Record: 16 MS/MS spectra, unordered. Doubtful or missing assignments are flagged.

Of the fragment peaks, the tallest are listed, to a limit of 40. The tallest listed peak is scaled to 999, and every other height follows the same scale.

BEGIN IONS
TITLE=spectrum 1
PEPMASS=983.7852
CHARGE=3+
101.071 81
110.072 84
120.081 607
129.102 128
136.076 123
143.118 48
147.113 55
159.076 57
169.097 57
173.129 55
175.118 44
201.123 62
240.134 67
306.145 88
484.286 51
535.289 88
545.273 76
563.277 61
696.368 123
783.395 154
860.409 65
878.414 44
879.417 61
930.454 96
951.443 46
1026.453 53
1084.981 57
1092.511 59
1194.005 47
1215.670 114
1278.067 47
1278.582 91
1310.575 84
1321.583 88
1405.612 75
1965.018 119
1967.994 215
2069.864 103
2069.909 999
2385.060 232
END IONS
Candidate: TGFSGLSEVPAAFQ(deam)EDGC(cam)YFSPDHISK picked at isotope +2, favoured; else TGFSGLSEVPAAFQEDGC(cam)YFSPDHISK picked at isotope +3, outside chance
Deamidation and a 13C precursor both add about 1 Da.
Measured neutral mass: 2948.334 Da (M+2 peak)
Peak annotations under the best match:
| m/z | ion |
|---|---|
| 147.113 | y1 +K |
| 484.286 | y4 +HIS |
| 696.368 | y6 +PD |
| 783.395 | y7 +S |
| 930.454 | y8 +F |
| 1310.575 | y11 +GC(cam)Y |
| 2069.909 | y18 |
| 1084.981 | y19++ +V |
| 2385.060 | y21 +SE |
| 1278.067 | y23++ +GL |
| 1321.583 | y24++ +S |
| 159.076 | b2 +TG |
| 306.145 | b3 +F |
| 563.277 | b6 +SGL |
| 878.414 | b9 +SEV |
| 129.102 | y1-H2O |
| 1026.453 | y18-H2O++ |
| 545.273 | b6-H2O |
| 860.409 | b9-H2O |
| 535.289 | a6 |
| 169.097 | int. PA |
| 173.129 | int. LS-CO |
| 201.123 | int. LS |
| 240.134 | int. PAA |
| 110.072 | Imm-H |
| 120.081 | Imm-F |
| 136.076 | Imm-Y |
| 879.417 | b9 isotope |

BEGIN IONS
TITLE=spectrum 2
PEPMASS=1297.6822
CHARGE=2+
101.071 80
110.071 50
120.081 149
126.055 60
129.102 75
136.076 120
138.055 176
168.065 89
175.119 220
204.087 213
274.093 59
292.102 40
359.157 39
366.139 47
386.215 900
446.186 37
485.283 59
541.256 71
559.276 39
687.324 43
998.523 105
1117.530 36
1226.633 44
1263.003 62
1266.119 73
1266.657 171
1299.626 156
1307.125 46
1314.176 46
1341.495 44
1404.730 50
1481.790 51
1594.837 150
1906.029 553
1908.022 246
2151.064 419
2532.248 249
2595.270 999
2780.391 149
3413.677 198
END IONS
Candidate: TATGDIQPTLNAIANLAAEELVPGGR picked at isotope +2, favoured; else TATGDIQPTLNAIAN(deam)LAAEELVPGGR picked at isotope +1, outside chance
Deamidation and a 13C precursor both add about 1 Da.
Measured neutral mass: 2593.350 Da (M+2 peak)
Peak annotations under the best match:
| m/z | ion |
|---|---|
| 175.119 | y1 +R |
| 386.215 | y4 +PGG |
| 485.283 | y5 +V |
| 1906.029 | y19 |
| 446.186 | b5 |
| 559.276 | b6 +I |
| 687.324 | b7 +Q |
| 998.523 | b10 +PTL |
| 1594.837 | b16 |
| 541.256 | b6-H2O |
| 101.071 | Imm-Q |

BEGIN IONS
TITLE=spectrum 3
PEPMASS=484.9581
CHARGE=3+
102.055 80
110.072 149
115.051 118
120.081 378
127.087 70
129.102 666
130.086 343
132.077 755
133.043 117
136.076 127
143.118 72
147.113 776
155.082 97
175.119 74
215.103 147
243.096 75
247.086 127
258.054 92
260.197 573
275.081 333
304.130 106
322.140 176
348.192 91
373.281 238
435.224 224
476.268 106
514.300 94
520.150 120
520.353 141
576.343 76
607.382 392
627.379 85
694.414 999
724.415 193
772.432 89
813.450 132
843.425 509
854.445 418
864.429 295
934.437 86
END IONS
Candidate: AKGLVLHVDAITSK picked at isotope +1, uncertain
Measured neutral mass: 1451.852 Da (M+1 peak)
Peak annotations:
| m/z | ion |
|---|---|
| 147.113 | y1 +K |
| 129.102 | y1-H2O |
| 130.086 | y1-NH3 |
| 120.081 | b3-H2O++ |
| 110.072 | Imm-H |

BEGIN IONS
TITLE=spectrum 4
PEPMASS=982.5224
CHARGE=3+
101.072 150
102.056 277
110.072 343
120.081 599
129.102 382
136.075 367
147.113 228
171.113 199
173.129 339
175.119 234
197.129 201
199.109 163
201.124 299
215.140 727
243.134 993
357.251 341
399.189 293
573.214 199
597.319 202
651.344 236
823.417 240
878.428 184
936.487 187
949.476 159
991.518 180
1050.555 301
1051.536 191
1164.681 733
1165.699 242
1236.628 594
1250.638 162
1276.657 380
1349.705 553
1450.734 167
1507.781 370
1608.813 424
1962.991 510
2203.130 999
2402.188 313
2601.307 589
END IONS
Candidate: no confident match
Measured neutral mass: 2944.545 Da

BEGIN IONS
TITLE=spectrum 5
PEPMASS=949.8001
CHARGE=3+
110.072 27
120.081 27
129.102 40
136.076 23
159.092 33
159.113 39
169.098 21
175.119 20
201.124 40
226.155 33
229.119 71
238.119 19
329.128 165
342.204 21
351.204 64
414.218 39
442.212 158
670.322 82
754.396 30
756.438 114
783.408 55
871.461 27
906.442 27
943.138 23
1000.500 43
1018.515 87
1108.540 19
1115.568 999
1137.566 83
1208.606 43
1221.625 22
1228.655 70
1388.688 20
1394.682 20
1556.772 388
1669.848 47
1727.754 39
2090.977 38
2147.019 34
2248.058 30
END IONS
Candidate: KPKEDTPTYYDLWAHEDPNSILGR picked at isotope +2, probable
Molecular formula: C128H189N33O41; Cleavages seen: 11 of 23; Measured neutral mass: 2846.378 Da (M+2 peak)
Peak annotations:
| m/z | ion |
|---|---|
| 175.119 | y1 +R |
| 756.438 | y7 |
| 871.461 | y8 +D |
| 1000.500 | y9 +E |
| 1137.566 | y10 +H |
| 1208.606 | y11 +A |
| 1394.682 | y12 +W |
| 754.396 | y13++ +L |
| 2147.019 | y18 |
| 2248.058 | y19 +T |
| 226.155 | b2 +KP |
| 943.138 | p-H2O+++ |
| 110.072 | Imm-H |
| 136.076 | Imm-Y |
| 159.092 | Imm-W |

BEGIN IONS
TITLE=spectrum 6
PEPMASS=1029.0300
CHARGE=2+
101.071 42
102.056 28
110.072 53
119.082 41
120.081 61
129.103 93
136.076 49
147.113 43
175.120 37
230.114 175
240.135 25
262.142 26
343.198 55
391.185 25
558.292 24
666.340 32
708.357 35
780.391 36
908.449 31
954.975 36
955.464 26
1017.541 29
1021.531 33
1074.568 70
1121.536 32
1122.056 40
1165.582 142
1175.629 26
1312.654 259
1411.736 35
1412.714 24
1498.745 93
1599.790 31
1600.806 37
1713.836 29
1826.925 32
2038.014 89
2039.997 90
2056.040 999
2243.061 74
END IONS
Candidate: TQLNTSVFGSLQNFKEDK picked at isotope +1, probable
Molecular formula: C90H142N24O31; Cleavages seen: 14 of 17; Measured neutral mass: 2056.045 Da (M+1 peak)
Peak annotations:
| m/z | ion |
|---|---|
| 147.113 | y1 +K |
| 262.142 | y2 +D |
| 391.185 | y3 +E |
| 666.340 | y5 +FK |
| 780.391 | y6 +N |
| 908.449 | y7 +Q |
| 1021.531 | y8 +L |
| 1165.582 | y10 +GS |
| 1312.654 | y11 +F |
| 1411.736 | y12 +V |
| 1498.745 | y13 +S |
| 1599.790 | y14 +T |
| 1713.836 | y15 +N |
| 1826.925 | y16 +L |
| 230.114 | b2 +TQ |
| 343.198 | b3 +L |
| 558.292 | b5 +NT |
| 955.464 | b17++ |
| 129.103 | y1-H2O |
| 2056.040 | p |
| 101.071 | Imm-Q |
| 102.056 | Imm-E |
| 120.081 | Imm-F |
| 1600.806 | y14 isotope |

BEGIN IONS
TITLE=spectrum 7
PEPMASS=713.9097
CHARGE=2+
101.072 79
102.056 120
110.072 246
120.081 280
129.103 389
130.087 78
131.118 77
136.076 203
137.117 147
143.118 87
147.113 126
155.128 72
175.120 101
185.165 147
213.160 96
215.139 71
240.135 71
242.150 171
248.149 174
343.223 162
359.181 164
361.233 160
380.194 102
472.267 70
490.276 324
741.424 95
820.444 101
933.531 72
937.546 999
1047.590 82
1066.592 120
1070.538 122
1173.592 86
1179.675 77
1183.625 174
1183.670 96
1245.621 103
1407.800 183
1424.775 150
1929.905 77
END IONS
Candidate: ELHILTTLTQEK picked at isotope +1, favoured
Measured neutral mass: 1425.805 Da (M+1 peak)
Peak annotations:
| m/z | ion |
|---|---|
| 147.113 | y1 +K |
| 820.444 | y7 |
| 933.531 | y8 +L |
| 1183.670 | y10 +HI |
| 380.194 | b3 +ELH |
| 129.103 | y1-H2O |
| 130.087 | y1-NH3 |
| 102.056 | a1 |
| 215.139 | a2 |
| 101.072 | Imm-Q |
| 110.072 | Imm-H |

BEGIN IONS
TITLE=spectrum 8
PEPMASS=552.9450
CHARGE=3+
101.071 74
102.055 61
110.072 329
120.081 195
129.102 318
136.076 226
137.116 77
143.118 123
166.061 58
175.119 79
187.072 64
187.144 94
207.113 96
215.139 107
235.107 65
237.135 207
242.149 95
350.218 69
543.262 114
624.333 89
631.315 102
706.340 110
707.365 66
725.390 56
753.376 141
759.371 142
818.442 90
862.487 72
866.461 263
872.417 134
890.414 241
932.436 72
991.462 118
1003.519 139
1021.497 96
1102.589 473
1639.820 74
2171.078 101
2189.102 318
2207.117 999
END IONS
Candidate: ASEK(+8)LTSPESSEFAR(+10), uncertain
Measured neutral mass: 1655.813 Da
Peak annotations:
| m/z | ion |
|---|---|
| 706.340 | y6 |
| 932.436 | y8 +PE |
| 725.390 | b7 |
| 1021.497 | b10-NH3 |
| 102.055 | Imm-E |
| 120.081 | Imm-F |

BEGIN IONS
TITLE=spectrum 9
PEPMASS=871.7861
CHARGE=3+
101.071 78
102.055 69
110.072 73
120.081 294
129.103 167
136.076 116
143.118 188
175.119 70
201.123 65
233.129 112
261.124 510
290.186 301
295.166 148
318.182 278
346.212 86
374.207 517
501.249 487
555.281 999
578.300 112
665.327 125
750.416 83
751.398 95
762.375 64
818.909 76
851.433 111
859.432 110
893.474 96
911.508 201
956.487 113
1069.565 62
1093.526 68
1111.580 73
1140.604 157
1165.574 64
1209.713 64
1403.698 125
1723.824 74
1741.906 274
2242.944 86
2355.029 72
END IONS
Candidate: LDGHELPPPIAFDVEAPVTLPPC(cam)K picked at isotope +1, probable
Molecular formula: C120H186N28O35S; Cleavages seen: 9 of 23; Measured neutral mass: 2612.336 Da (M+1 peak)
Peak annotations:
| m/z | ion |
|---|---|
| 501.249 | y4 |
| 911.508 | y8 |
| 1111.580 | y10 +EA |
| 665.327 | b6 |
| 762.375 | b7 +P |
| 859.432 | b8 +P |
| 956.487 | b9 +P |
| 1069.565 | b10 +I |
| 1140.604 | b11 +A |
| 751.398 | b14++ +FDV |
| 851.433 | b16++ +EA |
| 129.103 | y1-H2O |
| 201.123 | a2 |
| 102.055 | Imm-E |
| 110.072 | Imm-H |
| 120.081 | Imm-F |

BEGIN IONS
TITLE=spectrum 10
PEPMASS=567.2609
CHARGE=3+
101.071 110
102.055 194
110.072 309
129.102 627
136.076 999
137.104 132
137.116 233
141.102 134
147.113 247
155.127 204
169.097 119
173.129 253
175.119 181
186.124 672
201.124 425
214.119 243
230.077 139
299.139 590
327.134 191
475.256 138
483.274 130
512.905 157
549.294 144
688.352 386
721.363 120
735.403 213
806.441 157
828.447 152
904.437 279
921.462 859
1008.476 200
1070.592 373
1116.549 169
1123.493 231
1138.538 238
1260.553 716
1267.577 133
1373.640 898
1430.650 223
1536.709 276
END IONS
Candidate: YYLHDDR(+10)EGEGAEK(+8), favoured
Measured neutral mass: 1698.761 Da
Peak annotations:
| m/z | ion |
|---|---|
| 155.127 | y1 +K(+8) |
| 1008.476 | y9 |
| 1123.493 | y10 +D |
| 1260.553 | y11 +H |
| 1373.640 | y12 +L |
| 1536.709 | y13 +Y |
| 512.905 | y13+++ |
| 327.134 | b2 +YY |
| 137.116 | y1-H2O |
| 299.139 | a2 |
| 102.055 | Imm-E |
| 110.072 | Imm-H |
| 136.076 | Imm-Y |

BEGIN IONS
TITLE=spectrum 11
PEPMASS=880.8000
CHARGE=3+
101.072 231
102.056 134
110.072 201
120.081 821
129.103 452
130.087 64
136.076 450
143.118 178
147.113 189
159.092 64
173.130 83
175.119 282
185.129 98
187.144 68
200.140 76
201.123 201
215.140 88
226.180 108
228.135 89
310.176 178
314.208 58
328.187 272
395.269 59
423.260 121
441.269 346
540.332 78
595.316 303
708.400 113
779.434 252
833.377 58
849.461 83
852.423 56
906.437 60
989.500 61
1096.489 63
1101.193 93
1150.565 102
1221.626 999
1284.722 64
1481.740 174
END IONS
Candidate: LSILDLVVAM(ox)SPYANEQALGSLYR picked at isotope +1, probable
Molecular formula: C118H191N29O37S; Cleavages seen: 9 of 23; Measured neutral mass: 2639.378 Da (M+1 peak)
Peak annotations:
| m/z | ion |
|---|---|
| 175.119 | y1 +R |
| 595.316 | y5 |
| 708.400 | y6 +L |
| 779.434 | y7 +A |
| 1150.565 | y10 +NEQ |
| 1221.626 | y11 +A |
| 1481.740 | y13 +PY |
| 201.123 | b2 +LS |
| 314.208 | b3 +I |
| 173.130 | a2 |
| 185.129 | int. AL |
| 328.187 | int. DLV |
| 441.269 | int. LDLV |
| 101.072 | Imm-Q |
| 102.056 | Imm-E |
| 136.076 | Imm-Y |

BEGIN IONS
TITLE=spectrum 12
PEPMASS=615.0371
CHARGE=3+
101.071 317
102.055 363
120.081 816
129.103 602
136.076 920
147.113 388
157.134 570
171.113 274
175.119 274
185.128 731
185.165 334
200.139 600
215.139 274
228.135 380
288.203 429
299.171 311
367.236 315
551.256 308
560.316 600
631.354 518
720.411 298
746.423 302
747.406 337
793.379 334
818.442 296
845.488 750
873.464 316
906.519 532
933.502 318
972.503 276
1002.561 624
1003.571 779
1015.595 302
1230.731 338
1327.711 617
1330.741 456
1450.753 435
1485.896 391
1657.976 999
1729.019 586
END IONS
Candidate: IAATGVVLDLDKSITVVK picked at isotope +1, favoured
Measured neutral mass: 1842.089 Da (M+1 peak)
Peak annotations:
| m/z | ion |
|---|---|
| 147.113 | y1 +K |
| 1230.731 | y11 |
| 1485.896 | y14 +GVV |
| 1657.976 | y16 +AT |
| 1729.019 | y17 +A |
| 185.128 | b2 +IA |
| 129.103 | y1-H2O |
| 215.139 | y4-NH3++ |
| 157.134 | a2 |

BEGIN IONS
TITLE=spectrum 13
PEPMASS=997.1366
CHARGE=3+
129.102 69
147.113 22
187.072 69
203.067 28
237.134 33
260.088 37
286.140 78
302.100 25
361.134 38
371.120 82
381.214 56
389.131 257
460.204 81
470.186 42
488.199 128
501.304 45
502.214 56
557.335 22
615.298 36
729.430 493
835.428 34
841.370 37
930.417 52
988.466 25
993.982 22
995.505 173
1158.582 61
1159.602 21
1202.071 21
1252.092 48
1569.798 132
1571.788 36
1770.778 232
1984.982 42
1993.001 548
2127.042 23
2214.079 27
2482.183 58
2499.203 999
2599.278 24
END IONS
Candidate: SDGEVPSTSAASAQEPGAEEKNDPPFQLK picked at isotope +3, probable
Molecular formula: C126H196N34O50; Cleavages seen: 10 of 28; Measured neutral mass: 2988.388 Da (M+3 peak)
Peak annotations:
| m/z | ion |
|---|---|
| 147.113 | y1 +K |
| 729.430 | y6 |
| 1569.798 | y14 |
| 1984.982 | y18 |
| 2127.042 | y20 +AA |
| 2214.079 | y21 +S |
| 2499.203 | y24 +PST |
| 203.067 | b2 +SD |
| 260.088 | b3 +G |
| 389.131 | b4 +E |
| 488.199 | b5 +V |
| 129.102 | y1-H2O |
| 2482.183 | y24-NH3 |
| 371.120 | b4-H2O |
| 470.186 | b5-H2O |
| 361.134 | a4 |
| 460.204 | a5 |
| 187.072 | int. GE |
| 286.140 | int. GEV |
| 302.100 | int. DGE |

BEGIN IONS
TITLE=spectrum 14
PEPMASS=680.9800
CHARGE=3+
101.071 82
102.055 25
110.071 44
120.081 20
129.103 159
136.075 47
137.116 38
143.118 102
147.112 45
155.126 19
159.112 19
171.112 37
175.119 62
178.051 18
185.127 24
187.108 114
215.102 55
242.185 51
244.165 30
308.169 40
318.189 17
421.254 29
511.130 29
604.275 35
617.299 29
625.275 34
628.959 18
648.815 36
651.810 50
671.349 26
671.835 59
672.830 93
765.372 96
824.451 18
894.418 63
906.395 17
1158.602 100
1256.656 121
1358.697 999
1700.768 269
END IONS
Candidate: SNENNTNVSSVEGTTGNTSK picked at isotope +1, uncertain
Measured neutral mass: 2039.918 Da (M+1 peak)
Peak annotations:
| m/z | ion |
|---|---|
| 147.112 | y1 +K |
| 765.372 | y8 |
| 894.418 | y9 +E |
| 129.103 | y1-H2O |
| 102.055 | Imm-E |

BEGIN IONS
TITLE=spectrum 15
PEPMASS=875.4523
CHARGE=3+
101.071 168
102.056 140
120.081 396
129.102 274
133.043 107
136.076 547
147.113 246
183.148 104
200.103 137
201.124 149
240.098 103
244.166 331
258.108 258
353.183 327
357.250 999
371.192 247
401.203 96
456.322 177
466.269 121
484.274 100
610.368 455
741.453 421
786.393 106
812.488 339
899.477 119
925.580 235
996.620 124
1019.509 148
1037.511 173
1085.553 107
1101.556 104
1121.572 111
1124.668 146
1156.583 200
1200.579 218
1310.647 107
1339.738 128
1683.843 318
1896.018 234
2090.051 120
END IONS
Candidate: SSEKLDYITYLSTFDQLFDIPK picked at isotope +1, probable
Molecular formula: C122H183N25O39; Cleavages seen: 5 of 21; Measured neutral mass: 2623.335 Da (M+1 peak)
Peak annotations:
| m/z | ion |
|---|---|
| 147.113 | y1 +K |
| 244.166 | y2 +P |
| 357.250 | y3 +I |
| 1037.511 | b9 |
| 1200.579 | b10 +Y |
| 129.102 | y1-H2O |
| 1019.509 | b9-H2O |
| 101.071 | Imm-Q |
| 102.056 | Imm-E |
| 120.081 | Imm-F |
| 136.076 | Imm-Y |

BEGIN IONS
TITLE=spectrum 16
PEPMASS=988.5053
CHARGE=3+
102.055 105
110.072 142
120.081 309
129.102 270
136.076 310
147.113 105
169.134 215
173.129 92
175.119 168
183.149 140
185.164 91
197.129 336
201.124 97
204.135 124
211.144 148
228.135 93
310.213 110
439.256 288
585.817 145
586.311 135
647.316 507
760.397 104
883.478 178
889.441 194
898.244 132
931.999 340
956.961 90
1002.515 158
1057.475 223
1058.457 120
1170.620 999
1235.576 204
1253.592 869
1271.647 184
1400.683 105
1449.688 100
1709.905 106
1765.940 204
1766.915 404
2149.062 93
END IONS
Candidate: TPESSPLDTEPVPVIETPALELPC(cam)SVGK picked at isotope +1, probable
Molecular formula: C130H212N30O46S; Cleavages seen: 12 of 27; Measured neutral mass: 2962.494 Da (M+1 peak)
Peak annotations:
| m/z | ion |
|---|---|
| 147.113 | y1 +K |
| 204.135 | y2 +G |
| 647.316 | y6 |
| 760.397 | y7 +L |
| 889.441 | y8 +E |
| 1002.515 | y9 +L |
| 1170.620 | y11 +PA |
| 585.817 | y11++ |
| 1271.647 | y12 +T |
| 1400.683 | y13 +E |
| 1709.905 | y16 +PVI |
| 1057.475 | b10 |
| 1253.592 | b12 +PV |
| 1449.688 | b14 +PV |
| 129.102 | y1-H2O |
| 1235.576 | b12-H2O |
| 169.134 | int. PV-CO |
| 183.149 | int. PL-CO |
| 197.129 | int. PV |
| 211.144 | int. PL |
| 310.213 | int. PVI |
| 439.256 | int. PVIE |
| 102.055 | Imm-E |

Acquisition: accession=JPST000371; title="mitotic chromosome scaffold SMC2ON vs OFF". The sample was prepared from Gallus gallus. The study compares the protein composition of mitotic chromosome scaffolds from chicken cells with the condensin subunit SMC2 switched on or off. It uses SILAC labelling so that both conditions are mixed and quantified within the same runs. Proteins were subjected to digestion with trypsin. Instrument of acquisition: LTQ Orbitrap Velos.